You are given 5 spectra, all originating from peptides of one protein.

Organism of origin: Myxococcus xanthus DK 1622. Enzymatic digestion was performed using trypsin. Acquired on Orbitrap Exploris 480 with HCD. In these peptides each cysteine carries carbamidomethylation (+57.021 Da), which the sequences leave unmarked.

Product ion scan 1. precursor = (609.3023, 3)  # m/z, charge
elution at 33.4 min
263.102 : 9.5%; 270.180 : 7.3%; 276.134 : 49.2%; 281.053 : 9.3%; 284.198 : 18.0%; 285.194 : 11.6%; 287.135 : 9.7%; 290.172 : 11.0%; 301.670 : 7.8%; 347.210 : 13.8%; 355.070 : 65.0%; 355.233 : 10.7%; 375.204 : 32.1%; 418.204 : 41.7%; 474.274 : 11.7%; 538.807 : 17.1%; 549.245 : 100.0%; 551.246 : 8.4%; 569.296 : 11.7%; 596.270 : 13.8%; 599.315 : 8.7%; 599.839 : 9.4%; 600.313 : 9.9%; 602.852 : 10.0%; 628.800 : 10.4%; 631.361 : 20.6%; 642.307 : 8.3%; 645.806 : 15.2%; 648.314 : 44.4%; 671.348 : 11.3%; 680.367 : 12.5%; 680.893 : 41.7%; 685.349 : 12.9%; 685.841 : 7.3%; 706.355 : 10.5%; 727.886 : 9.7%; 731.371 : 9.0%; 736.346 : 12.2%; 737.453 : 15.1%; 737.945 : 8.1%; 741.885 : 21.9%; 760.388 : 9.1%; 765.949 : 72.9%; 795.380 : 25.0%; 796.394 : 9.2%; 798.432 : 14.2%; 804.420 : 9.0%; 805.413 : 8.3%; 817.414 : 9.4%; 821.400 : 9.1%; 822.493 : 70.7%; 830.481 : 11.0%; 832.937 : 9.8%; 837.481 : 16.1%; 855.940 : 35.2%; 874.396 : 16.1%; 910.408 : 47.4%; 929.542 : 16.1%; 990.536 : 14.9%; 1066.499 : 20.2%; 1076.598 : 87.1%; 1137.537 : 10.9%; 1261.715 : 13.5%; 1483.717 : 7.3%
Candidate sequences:
#1 GAFVVGSAAGVDFVMGDAR: 0.99
Interpreted peaks:
ion	m/z
b3	276.134
int GSAA	287.135
a4	347.210
b4	375.204
y4	418.204
b5	474.274
y5	549.245
y12-17^2	596.270
b7-18	600.313
y6	648.314
b8-18	671.348
y7	795.380
b10	817.414
y8	910.408
y10	1066.499
y11	1137.537

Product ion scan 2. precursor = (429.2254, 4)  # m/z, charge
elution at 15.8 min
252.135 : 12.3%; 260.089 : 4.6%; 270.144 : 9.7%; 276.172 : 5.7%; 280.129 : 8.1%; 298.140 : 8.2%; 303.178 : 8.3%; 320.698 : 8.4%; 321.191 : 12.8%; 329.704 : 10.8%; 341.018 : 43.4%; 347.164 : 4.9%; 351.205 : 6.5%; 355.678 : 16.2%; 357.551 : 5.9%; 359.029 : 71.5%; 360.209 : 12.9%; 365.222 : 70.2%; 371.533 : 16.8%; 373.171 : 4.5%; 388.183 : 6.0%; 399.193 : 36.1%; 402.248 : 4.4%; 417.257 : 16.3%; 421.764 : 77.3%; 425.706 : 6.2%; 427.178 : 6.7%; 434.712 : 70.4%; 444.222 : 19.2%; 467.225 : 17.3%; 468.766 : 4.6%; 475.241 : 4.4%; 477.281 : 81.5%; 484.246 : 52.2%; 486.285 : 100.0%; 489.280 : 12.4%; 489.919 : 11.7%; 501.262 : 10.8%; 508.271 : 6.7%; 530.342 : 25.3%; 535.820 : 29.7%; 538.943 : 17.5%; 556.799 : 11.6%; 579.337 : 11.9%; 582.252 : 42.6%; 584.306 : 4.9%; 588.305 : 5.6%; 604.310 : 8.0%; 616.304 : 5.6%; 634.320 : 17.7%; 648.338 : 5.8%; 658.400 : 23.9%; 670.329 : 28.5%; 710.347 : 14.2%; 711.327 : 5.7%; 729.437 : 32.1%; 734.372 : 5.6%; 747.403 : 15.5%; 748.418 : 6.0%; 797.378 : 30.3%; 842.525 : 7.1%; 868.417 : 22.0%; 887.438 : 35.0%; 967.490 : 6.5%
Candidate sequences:
#1 VFKGDSLVASKDYER: 0.99
Interpreted peaks:
ion	m/z
int GDS	260.089
y5-17^2	347.164
y5^2	355.678
int GDSL	373.171
int KGDS	388.183
y6^2	399.193
y7-18^2	425.706
y7^2	434.712
y3	467.225
y8-18^2	475.241
y8^2	484.246
y13^3	489.919
y14^3	538.943
y4	582.252
y10^2	584.306
b6-18	616.304
b6	634.320
y12^2	670.329
y5	710.347
y13^2	734.372
b7	747.403
y6	797.378
y7	868.417
y8	967.490
Probably mixed in: ESVELAQINKR, 3+, precursor 429.57. Ions: y3 417.257, y4 530.342, y5 658.400, y6 729.437, y7 842.525

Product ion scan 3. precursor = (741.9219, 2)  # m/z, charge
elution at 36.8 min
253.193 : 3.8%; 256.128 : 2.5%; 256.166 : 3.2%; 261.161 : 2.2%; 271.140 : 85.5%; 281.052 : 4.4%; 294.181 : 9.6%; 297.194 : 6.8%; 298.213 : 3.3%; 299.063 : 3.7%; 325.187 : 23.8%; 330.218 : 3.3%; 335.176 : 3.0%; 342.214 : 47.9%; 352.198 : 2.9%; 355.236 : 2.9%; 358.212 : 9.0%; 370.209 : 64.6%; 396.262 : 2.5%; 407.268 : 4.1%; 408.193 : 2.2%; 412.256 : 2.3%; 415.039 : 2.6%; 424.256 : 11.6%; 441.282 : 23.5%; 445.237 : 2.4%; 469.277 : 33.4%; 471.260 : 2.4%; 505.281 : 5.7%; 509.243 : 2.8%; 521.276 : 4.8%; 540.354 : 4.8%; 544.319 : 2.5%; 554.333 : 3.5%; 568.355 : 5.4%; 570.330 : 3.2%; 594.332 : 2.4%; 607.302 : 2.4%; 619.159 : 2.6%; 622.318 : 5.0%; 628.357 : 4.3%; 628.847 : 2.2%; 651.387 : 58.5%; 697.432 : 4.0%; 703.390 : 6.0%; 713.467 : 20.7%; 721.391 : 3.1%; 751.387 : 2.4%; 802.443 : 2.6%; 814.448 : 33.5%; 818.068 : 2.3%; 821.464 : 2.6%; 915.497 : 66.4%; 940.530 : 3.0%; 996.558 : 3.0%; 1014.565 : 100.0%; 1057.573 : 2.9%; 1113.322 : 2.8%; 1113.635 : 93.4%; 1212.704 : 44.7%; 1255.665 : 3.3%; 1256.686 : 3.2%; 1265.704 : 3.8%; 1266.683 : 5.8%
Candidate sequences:
#1 GGGVVVVTYPFIFK: 0.99
Interpreted peaks:
ion	m/z
int GVV	256.166
int FI	261.161
b4	271.140
y2	294.181
int VVV	298.213
a5	342.214
b5-18	352.198
int GVVV	355.236
int PFI	358.212
b5	370.209
y3	407.268
int YPF	408.193
a6	441.282
b6	469.277
int PFIF	505.281
int TYPF	509.243
int YPFI	521.276
y4	554.333
y5	651.387
y6	814.448
y7	915.497
y8-18	996.558
y8	1014.565
y9	1113.635
y10	1212.704

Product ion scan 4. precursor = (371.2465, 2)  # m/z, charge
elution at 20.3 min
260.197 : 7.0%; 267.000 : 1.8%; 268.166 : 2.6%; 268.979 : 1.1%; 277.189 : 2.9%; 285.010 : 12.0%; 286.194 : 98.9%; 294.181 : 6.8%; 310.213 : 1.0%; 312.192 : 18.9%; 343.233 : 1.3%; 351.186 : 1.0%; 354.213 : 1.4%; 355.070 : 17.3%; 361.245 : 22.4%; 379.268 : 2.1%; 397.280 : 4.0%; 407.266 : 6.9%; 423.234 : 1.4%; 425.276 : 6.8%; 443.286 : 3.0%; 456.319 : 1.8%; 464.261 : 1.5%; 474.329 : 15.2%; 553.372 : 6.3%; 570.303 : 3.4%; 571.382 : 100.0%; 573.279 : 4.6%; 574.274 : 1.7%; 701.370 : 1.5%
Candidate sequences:
#1 AVPLTLK: 0.98
Interpreted peaks:
ion	m/z
y2	260.197
b3	268.166
y5-18^2	277.189
y5^2	286.194
int PLT-18	294.181
int VPL	310.213
int PLT	312.192
y3-18	343.233
y3	361.245
int PLTL	425.276
y4-18	456.319
y4	474.329
y5-18	553.372
y5	571.382

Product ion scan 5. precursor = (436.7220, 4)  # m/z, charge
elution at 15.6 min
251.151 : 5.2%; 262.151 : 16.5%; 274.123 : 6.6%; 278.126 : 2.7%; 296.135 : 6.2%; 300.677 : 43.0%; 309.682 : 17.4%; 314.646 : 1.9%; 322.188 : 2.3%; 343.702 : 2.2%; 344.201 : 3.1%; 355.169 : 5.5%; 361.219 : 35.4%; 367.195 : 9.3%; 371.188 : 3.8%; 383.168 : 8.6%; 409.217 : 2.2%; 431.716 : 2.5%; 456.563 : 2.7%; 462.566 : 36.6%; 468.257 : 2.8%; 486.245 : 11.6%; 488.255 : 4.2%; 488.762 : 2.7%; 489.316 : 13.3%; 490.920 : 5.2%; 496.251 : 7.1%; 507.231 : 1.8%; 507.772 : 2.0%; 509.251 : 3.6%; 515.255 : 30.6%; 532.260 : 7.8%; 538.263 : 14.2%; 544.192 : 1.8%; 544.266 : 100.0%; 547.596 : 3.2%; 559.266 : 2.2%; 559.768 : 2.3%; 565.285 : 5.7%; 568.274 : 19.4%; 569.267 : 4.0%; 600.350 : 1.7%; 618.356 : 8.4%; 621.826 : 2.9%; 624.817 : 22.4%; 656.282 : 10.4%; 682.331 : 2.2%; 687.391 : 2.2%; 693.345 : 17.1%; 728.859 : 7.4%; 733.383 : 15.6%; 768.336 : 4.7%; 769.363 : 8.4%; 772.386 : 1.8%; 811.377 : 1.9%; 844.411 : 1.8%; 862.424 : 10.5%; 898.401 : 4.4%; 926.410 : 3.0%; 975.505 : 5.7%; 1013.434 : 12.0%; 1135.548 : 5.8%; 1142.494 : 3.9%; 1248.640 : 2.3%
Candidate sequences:
#1 LSSAHLCLEDEKVSR: 0.99
Interpreted peaks:
ion	m/z
int HL	251.151
y2	262.151
int LC	274.123
int SAH-18	278.126
int SAH	296.135
y5-18^2	300.677
y5^2	309.682
int AHL	322.188
y3	361.219
y6^2	367.195
int SSAH	383.168
int SAHL	409.217
y7^2	431.716
y11^3	462.566
a5	468.257
y12^3	486.245
y8^2	488.255
y4	489.316
b5	496.251
y13^3	515.255
y14^3	544.266
y9-18^2	559.266
y9-18^2 M+1	559.768
y9^2	568.274
y5-18	600.350
y5	618.356
y10^2	624.817
y11^2	693.345
y12^2	728.859
y6	733.383
b7	769.363
y13^2	772.386
y7-18	844.411
y7	862.424
y8	975.505
y9	1135.548

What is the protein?
FHA domain/TonB domain protein (MXAN_4867, Q1D2U8).

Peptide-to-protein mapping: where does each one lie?
AVPLTLK (2-8), VFKGDSLVASKDYER (9-23), LSSAHLCLEDEKVSR (31-45), GAFVVGSAAGVDFVMGDAR (216-234), GGGVVVVTYPFIFK (623-636).

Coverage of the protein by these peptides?
They cover 11% of the protein, 70 of its 640 residues.